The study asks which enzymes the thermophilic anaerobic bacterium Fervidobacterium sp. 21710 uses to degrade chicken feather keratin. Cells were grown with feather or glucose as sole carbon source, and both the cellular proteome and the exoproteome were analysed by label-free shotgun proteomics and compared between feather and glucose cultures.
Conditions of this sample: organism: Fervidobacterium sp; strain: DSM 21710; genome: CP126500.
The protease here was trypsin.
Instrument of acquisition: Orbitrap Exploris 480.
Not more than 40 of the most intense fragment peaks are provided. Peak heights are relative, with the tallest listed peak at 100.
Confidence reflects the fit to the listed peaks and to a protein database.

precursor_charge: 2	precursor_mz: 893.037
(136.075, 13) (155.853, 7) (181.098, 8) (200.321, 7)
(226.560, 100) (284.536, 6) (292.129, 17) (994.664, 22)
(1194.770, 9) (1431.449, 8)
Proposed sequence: YQWLSLPLALVGVVVK (0.60)
Measured neutral mass: 1784.059 Da
Identified fragments:
(136.075, 13)[Y immonium] (155.853, 7)[n/a] (181.098, 8)[n/a] (200.321, 7)[n/a]
(226.560, 100)[n/a] (284.536, 6)[n/a] (292.129, 17)[b2] (994.664, 22)[y10]
(1194.770, 9)[y12] (1431.449, 8)[n/a]